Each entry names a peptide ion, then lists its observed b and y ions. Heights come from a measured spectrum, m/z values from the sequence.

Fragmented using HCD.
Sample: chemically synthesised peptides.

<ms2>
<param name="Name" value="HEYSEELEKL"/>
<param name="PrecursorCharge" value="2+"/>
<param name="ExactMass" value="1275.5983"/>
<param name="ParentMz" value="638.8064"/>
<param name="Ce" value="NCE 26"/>
<mz>132.102 260.197 267.109 389.239 430.172 502.324 573.259 631.366 646.247 775.289 847.441 888.373 1010.504 1017.416 1139.547</mz>
<relInt>5 40 49 7 11 8 8 7 9 32 10 38 51 100 27</relInt>
<ann>"y1" "y2" "b2" "y3" "b3" "y4" "b9++" "y5" "b5" "b6" "y7" "b7" "y8" "b8" "y9"</ann>
</ms2>

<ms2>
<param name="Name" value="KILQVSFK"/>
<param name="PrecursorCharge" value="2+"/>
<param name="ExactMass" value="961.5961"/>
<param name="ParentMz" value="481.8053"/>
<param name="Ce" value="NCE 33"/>
<mz>147.113 242.186 294.181 335.218 355.270 381.213 480.282 483.329 582.397 608.340 669.429 721.424 816.498 834.508</mz>
<relInt>28 8 18 1 1 39 29 3 4 19 4 100 5 48</relInt>
<ann>"y1" "b2" "y2" "b6++" "b3" "y3" "y4" "b4" "b5" "y5" "b6" "y6" "b7" "y7"</ann>
</ms2>

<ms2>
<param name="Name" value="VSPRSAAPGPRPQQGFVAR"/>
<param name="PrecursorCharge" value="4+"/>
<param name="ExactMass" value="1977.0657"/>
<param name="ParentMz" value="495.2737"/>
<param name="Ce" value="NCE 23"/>
<mz>187.108 335.188 345.224 412.225 437.242 460.921 492.293 549.314 565.645 578.323 597.996 598.331 606.833 627.006 651.357 655.360 669.368 743.897</mz>
<relInt>17 7 6 4 59 2 4 7 2 17 100 85 9 26 7 46 30 4</relInt>
<ann>"b2" "b7++" "y3" "b9++" "y12+++" "y13+++" "y4" "y5" "y16+++" "y10++" "y17+++" "b6" "y11++" "y18+++" "b13++" "y12++" "b7" "b15++"</ann>
</ms2>

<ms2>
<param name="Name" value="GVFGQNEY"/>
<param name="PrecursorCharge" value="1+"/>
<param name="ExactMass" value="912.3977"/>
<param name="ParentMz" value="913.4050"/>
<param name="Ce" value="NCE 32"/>
<mz>157.097 182.081 304.166 361.187 425.167 489.246 603.289 732.331</mz>
<relInt>22 22 100 79 58 63 35 48</relInt>
<ann>"b2" "y1" "b3" "b4" "y3" "b5" "b6" "b7"</ann>
</ms2>

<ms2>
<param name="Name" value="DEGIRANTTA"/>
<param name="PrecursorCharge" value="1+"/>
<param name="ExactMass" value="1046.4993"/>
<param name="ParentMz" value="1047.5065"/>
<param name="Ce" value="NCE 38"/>
<mz>191.103 245.077 302.098 415.182 571.283 633.331 756.363 803.437 932.480 958.459</mz>
<relInt>5 38 100 16 25 8 7 39 67 6</relInt>
<ann>"y2" "b2" "b3" "b4" "b5" "y6" "b7" "y8" "y9" "b9"</ann>
</ms2>

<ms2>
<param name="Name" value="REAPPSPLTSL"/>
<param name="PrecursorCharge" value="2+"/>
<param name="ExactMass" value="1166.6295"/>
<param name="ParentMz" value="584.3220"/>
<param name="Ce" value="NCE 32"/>
<mz>132.102 219.134 276.150 286.151 319.666 320.182 357.188 368.193 424.735 454.241 475.259 518.775 530.318 638.326 811.456 848.462 949.510 1036.542</mz>
<relInt>10 38 1 3 3 14 14 8 7 5 15 4 16 100 8 57 28 5</relInt>
<ann>"y1" "y2" "b5++" "b2" "b6++" "y3" "b3" "b7++" "b8++" "b4" "b9++" "b10++" "y5" "b6" "y8" "b8" "b9" "b10"</ann>
</ms2>

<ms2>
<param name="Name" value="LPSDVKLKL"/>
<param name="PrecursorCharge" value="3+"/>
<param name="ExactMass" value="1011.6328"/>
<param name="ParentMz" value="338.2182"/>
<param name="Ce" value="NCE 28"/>
<mz>132.102 211.144 251.192 260.197 298.176 300.726 320.687 358.239 373.281 401.755 413.203 441.276 450.282 501.376 600.444 640.366 715.471 802.503</mz>
<relInt>10 5 3 29 1 33 1 2 23 16 14 8 100 30 14 11 17 44</relInt>
<ann>"y1" "b2" "y4++" "y2" "b3" "y5++" "b6++" "y6++" "y3" "y7++" "b4" "b8++" "y8++" "y4" "y5" "b6" "y6" "y7"</ann>
</ms2>

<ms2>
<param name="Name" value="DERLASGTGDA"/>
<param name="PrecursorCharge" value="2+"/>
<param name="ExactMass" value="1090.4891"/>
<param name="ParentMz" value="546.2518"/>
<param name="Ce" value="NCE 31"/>
<mz>205.082 245.077 262.103 336.669 363.151 365.180 401.178 415.704 420.173 444.215 488.738 501.728 507.205 514.262 578.242 585.299 672.331 729.353 830.400 847.427 887.422 1002.449</mz>
<relInt>58 14 20 3 12 5 20 16 9 5 2 7 15 23 3 100 57 61 69 10 71 44</relInt>
<ann>"y2" "b2" "y3" "b6++" "y4" "b7++" "b3" "b8++" "y5" "b9++" "y10++" "b10++" "y6" "b4" "y7" "b5" "b6" "b7" "b8" "y9" "b9" "b10"</ann>
</ms2>

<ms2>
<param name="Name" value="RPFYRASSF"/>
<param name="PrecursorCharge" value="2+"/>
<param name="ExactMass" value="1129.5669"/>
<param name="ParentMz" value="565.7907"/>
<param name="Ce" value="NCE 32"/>
<mz>166.086 253.118 254.161 360.701 396.219 401.230 439.735 483.251 487.740 564.293 567.289 730.352 877.420 974.473</mz>
<relInt>22 23 4 12 3 3 7 20 17 8 2 9 13 100</relInt>
<ann>"y1" "y2" "b2" "b5++" "b6++" "b3" "b7++" "b8++" "y8++" "b4" "y5" "y6" "y7" "y8"</ann>
</ms2>

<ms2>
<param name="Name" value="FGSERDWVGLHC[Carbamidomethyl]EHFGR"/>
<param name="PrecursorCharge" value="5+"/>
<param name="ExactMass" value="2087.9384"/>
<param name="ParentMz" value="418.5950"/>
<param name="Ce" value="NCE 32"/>
<mz>175.119 190.108 205.097 232.140 258.638 314.805 352.500 371.507 379.209 403.174 404.529 471.704 482.219 516.268 528.246 556.756 599.946 606.291 628.957 645.310 692.300 787.346 805.341 942.400</mz>
<relInt>16 1 7 21 5 17 4 9 33 15 2 100 1 27 9 61 9 13 3 25 1 2 57 8</relInt>
<ann>"y1" "y3++" "b2" "y2" "y4++" "y7+++" "y8+++" "y9+++" "y3" "y6++" "y10+++" "y7++" "b12+++" "y4" "y8++" "y9++" "y14+++" "y10++" "y15+++" "y5" "b6" "b13++" "y6" "y7"</ann>
</ms2>